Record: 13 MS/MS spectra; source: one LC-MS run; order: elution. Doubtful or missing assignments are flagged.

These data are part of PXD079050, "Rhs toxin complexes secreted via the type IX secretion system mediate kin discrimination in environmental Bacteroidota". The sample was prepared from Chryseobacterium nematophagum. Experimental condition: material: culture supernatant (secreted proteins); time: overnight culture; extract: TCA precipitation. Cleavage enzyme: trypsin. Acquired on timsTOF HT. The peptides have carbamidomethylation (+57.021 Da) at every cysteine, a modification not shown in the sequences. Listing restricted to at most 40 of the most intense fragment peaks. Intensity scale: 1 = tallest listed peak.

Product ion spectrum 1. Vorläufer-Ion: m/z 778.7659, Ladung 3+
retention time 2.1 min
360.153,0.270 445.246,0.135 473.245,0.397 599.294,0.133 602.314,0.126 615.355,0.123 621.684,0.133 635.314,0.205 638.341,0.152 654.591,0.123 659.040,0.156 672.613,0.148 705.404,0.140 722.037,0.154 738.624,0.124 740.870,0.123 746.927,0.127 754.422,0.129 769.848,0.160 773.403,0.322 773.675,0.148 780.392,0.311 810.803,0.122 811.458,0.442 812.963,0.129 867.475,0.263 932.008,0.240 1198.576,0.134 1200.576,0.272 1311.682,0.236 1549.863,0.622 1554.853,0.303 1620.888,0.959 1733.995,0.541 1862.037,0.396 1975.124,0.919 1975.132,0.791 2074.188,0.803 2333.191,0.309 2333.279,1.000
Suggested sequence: MEVIQIAGYTLEEKIEIAKR
Certainty: 0.90
Also possible: none close
Ions assigned: 746.93 is y12++ | 1549.86 is y13 | 1620.89 is y14 | 1734.00 is y15 | 1862.04 is y16 | 1975.12 is y17 | 2074.19 is y18 | 360.15 is b3 | 473.25 is b4 | 445.25 is a4

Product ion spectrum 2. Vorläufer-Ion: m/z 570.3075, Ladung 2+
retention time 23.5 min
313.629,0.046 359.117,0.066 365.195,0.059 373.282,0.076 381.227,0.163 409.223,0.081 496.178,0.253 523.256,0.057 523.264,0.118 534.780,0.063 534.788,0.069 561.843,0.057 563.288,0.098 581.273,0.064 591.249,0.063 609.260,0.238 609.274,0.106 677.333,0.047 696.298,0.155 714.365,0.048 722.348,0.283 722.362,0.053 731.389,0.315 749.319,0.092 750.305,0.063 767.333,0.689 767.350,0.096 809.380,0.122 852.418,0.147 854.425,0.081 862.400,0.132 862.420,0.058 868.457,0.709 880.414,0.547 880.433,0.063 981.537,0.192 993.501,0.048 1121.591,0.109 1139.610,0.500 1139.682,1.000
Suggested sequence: ASLHNEDIIK
Certainty: 0.99
Also possible: none close
Ions assigned: 373.28 is y3 | 731.39 is y6 | 868.46 is y7 | 981.54 is y8 | 534.79 is y9++ | 409.22 is b4 | 523.26 is b5 | 767.33 is b7 | 880.41 is b8 | 993.50 is b9 | 714.37 is y6-NH3 | 749.32 is b7-H2O | 750.31 is b7-NH3 | 862.40 is b8-H2O | 381.23 is a4 | 852.42 is a8 | 1139.61 is precursor | 359.12 is int(NED) | 365.20 is int(LHN) | 496.18 is int(HNED)

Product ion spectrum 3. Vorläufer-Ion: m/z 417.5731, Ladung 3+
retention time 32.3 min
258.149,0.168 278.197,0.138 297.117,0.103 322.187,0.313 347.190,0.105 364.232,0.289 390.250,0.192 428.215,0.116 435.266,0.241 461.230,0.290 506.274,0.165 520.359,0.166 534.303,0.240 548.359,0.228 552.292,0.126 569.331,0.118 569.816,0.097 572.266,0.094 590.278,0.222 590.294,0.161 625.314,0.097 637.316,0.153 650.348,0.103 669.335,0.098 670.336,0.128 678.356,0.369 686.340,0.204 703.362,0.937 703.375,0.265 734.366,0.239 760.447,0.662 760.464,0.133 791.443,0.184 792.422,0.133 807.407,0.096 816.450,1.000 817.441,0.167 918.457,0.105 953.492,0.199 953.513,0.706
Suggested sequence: IALHIIENAEK
Certainty: 0.99
Also possible: none close
Ions assigned: 347.19 is y3 | 461.23 is y4 | 590.28 is y5 | 703.36 is y6 | 816.45 is y7 | 953.51 is y8 | 435.27 is b4 | 548.36 is b5 | 258.15 is y2-H2O | 572.27 is y5-H2O | 686.34 is y6-NH3 | 520.36 is a5 | 322.19 is int(ALH) | 364.23 is int(LHI) | 428.22 is int(IENA)

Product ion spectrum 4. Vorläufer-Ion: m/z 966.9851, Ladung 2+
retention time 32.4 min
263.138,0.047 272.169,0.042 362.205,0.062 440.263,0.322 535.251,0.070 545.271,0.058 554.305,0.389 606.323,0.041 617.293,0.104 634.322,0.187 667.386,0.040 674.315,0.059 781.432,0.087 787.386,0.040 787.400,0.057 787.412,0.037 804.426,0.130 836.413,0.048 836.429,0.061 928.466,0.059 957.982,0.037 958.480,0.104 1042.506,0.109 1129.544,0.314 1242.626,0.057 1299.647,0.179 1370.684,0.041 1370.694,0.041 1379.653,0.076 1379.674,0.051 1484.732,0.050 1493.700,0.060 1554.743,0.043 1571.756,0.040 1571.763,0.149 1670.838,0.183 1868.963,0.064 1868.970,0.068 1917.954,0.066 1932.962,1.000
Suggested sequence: VYVSNAGLSNM(ox)NINPAPR
Certainty: 0.99
Also possible: none close
Ions assigned: 272.17 is y2 | 440.26 is y4 | 554.31 is y5 | 667.39 is y6 | 781.43 is y7 | 928.47 is y8 | 1042.51 is y9 | 1129.54 is y10 | 1242.63 is y11 | 1299.65 is y12 | 1370.68 is y13 | 1484.73 is y14 | 1571.76 is y15 | 1670.84 is y16 | 263.14 is b2 | 362.21 is b3 | 634.32 is b6 | 804.43 is b8 | 1379.65 is b13 | 1493.70 is b14 | 1554.74 is y15-NH3 | 545.27 is b5-H2O | 617.29 is b6-NH3 | 674.32 is b7-NH3 | 787.40 is b8-NH3 | 606.32 is a6 | 957.98 is precursor-H2O++ | 958.48 is precursor-NH3++ | 1932.96 is precursor

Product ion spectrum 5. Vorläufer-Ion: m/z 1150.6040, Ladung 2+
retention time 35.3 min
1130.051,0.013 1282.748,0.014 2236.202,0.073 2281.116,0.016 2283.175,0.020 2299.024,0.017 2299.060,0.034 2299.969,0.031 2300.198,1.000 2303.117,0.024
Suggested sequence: VKM(ox)VDWQDGEEKVIIVGPNK
Certainty: 0.60
Also possible: none close
Ions assigned: 1282.75 is y12 | 2300.20 is precursor

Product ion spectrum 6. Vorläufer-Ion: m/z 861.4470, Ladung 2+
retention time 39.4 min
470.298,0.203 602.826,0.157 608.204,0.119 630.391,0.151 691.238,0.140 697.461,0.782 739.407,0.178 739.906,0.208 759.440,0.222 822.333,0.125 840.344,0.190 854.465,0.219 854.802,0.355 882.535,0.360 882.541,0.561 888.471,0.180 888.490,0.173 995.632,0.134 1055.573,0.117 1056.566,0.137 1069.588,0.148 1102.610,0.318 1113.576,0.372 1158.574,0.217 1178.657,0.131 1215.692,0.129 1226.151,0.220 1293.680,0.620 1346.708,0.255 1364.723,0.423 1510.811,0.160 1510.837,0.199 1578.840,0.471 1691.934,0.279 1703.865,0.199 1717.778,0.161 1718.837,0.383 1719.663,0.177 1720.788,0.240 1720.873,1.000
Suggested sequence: EGYEM(ox)TIGQPQVILK
Certainty: 0.60
Also possible: none close
Ions assigned: 697.46 is y6 | 882.54 is y8 | 995.63 is y9 | 840.34 is b7 | 608.20 is b5-H2O | 822.33 is b7-H2O
Likely interfering peptide: KIIDESGLNVHSAITLEEAANKVK (3+, m/z 860.48): 470.30 is b4 | 630.39 is y6 | 759.44 is y7 | 1069.59 is b10 | 1102.61 is y10 | 1215.69 is y11 | 1293.68 is b12 | 1364.72 is b13 | 1578.84 is b15 | 1691.93 is b16

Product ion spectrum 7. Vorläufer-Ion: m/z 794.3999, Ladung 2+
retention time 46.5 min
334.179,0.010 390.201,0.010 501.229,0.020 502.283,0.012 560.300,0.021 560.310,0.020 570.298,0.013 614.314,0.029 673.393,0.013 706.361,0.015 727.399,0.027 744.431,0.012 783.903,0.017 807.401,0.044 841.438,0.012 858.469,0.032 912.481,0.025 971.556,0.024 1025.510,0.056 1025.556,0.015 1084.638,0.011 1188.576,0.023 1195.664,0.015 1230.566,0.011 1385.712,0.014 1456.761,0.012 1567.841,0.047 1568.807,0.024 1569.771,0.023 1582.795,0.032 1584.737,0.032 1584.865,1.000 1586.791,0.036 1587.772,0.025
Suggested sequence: LGTQYAFTEMISAR
Certainty: 0.90
Also possible: none close
Ions assigned: 706.36 is y6 | 807.40 is y7 | 1025.51 is y9 | 1188.58 is y10
Likely interfering peptide: KAADDILNALGIQDK (2+, m/z 792.94): 390.20 is y3 | 501.23 is b5 | 560.30 is y5 | 614.31 is b6 | 673.39 is y6 | 727.40 is b7 | 841.44 is b8 | 858.47 is y8 | 912.48 is b9 | 971.56 is y9 | 1025.56 is b10 | 1084.64 is y10 | 1195.66 is b12 | 1456.76 is y14

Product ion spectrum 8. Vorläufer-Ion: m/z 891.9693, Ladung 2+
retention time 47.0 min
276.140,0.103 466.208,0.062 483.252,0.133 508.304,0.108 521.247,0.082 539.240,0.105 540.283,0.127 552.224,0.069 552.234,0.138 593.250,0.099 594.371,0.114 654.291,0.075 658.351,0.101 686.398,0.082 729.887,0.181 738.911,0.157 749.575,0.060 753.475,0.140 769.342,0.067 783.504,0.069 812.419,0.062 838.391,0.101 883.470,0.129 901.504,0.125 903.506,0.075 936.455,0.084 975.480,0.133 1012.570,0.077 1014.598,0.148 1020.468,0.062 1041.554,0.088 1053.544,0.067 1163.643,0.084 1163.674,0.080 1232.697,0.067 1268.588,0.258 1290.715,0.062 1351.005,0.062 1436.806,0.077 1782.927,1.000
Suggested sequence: SMAGFGAFIAGDKEIIR
Certainty: 0.90
Also possible: none close
Ions assigned: 901.50 is y8 | 1014.60 is y9 | 1232.70 is y11 | 1436.81 is y13 | 769.34 is b8 | 738.91 is y14-NH3++ | 1782.93 is precursor

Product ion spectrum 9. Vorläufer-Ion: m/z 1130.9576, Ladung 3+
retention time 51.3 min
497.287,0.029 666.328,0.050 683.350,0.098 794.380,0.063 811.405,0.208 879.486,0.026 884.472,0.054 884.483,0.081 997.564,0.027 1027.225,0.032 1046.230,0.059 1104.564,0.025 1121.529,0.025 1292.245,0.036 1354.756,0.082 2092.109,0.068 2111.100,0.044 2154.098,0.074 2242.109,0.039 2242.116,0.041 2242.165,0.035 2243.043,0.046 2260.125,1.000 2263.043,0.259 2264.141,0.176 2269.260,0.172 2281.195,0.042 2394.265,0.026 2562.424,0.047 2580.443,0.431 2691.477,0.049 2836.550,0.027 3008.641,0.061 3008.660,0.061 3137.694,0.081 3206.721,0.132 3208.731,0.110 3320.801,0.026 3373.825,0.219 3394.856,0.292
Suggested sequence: AIAGAGNQQPTIGTGNIIYAQAGLLLPSQAEKPK
Certainty: 0.90
Also possible: none close
Ions assigned: 884.48 is y8 | 997.56 is y9 | 2269.26 is y22 | 2580.44 is y25 | 1354.76 is y26++ | 2836.55 is y27 | 3206.72 is y32 | 683.35 is b8 | 811.41 is b9 | 2111.10 is b22 | 2281.20 is b24 | 2394.27 is b25 | 2691.48 is b28 | 2562.42 is y25-H2O | 666.33 is b8-NH3 | 794.38 is b9-NH3 | 2264.14 is b24-NH3

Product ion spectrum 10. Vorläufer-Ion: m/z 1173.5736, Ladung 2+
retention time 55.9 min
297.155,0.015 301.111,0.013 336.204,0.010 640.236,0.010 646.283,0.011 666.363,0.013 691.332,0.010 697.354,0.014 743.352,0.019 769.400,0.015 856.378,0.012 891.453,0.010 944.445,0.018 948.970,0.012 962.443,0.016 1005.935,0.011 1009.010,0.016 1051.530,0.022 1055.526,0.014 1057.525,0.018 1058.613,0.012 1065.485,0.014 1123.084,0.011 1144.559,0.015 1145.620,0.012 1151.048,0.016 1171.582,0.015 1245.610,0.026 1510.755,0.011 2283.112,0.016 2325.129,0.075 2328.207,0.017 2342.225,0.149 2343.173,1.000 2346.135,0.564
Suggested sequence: VEEGSLQMQVTSLDYSSFLGR
Certainty: 0.90
Also possible: none close
Ions assigned: 666.36 is y6 | 944.45 is y8 | 1057.53 is y9 | 1144.56 is y10 | 1245.61 is y11 | 743.35 is b7 | 856.38 is b8-H2O | 2346.14 is precursor

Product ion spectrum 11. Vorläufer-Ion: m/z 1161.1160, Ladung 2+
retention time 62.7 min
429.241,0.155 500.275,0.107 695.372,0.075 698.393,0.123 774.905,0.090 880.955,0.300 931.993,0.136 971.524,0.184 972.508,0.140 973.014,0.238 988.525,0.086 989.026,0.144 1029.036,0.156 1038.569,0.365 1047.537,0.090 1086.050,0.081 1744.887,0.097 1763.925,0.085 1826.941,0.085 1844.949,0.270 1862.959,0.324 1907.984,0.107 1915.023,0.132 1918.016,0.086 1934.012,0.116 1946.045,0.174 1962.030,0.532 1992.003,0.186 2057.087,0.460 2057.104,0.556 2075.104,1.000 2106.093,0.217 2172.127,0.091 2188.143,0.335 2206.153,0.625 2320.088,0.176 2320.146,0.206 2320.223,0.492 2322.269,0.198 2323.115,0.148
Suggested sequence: VTIADVNQSNGVIHVVDTVLMP
Certainty: 0.60
Also possible: none close
Ions assigned: 500.28 is b5 | 1862.96 is b18 | 931.99 is b18++ | 1962.03 is b19 | 2075.10 is b20 | 2206.15 is b21 | 695.37 is b7-H2O | 1744.89 is b17-NH3 | 1844.95 is b18-H2O | 972.51 is b19-H2O++ | 973.01 is b19-NH3++ | 2057.10 is b20-H2O | 2188.14 is b21-H2O

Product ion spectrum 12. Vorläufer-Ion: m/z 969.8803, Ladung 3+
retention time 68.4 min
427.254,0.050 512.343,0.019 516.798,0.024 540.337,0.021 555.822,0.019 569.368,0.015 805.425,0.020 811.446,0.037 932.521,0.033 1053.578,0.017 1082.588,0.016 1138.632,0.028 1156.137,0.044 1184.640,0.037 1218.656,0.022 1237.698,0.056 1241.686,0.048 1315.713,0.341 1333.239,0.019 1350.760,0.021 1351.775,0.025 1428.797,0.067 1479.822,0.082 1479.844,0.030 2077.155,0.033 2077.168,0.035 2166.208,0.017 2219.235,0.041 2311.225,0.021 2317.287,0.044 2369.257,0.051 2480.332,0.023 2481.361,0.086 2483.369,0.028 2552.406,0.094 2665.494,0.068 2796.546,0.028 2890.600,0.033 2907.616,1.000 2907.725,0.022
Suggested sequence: LELALGFSHGIVLELPGEVKVDTLTEK
Certainty: 0.99
Also possible: none close
Ions assigned: 805.43 is y7 | 516.80 is y9++ | 1218.66 is y11 | 1315.71 is y12 | 1428.80 is y13 | 2077.16 is y19 | 1082.59 is y20++ | 2311.23 is y21 | 1156.14 is y21++ | 1184.64 is y22++ | 2481.36 is y23 | 2552.41 is y24 | 2665.49 is y25 | 1333.24 is y25++ | 427.25 is b4 | 540.34 is b5 | 1138.63 is b11 | 1237.70 is b12 | 1350.76 is b13 | 1479.82 is b14 | 2317.29 is b22 | 512.34 is a5 | 2907.62 is precursor | 1351.78 is b13 M+1

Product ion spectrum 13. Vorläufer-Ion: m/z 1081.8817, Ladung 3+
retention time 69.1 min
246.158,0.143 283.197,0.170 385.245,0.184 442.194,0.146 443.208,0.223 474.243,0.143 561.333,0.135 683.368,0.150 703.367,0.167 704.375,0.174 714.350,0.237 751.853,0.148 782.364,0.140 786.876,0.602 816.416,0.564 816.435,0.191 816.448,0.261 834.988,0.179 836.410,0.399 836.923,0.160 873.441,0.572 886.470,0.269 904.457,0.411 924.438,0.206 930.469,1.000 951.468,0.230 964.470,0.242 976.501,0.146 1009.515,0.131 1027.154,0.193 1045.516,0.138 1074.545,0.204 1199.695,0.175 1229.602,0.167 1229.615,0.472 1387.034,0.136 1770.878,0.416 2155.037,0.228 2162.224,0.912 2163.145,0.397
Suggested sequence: EALELFINDPETEAVVMIGEIGGGLEAEAAR
Certainty: 0.85
Also possible: none close
Ions assigned: 246.16 is y2 | 816.42 is y8 | 873.44 is y9 | 930.47 is y10 | 1229.62 is y13 | 443.21 is b4 | 703.37 is b6 | 816.45 is b7 | 1045.52 is b9 | 1770.88 is b16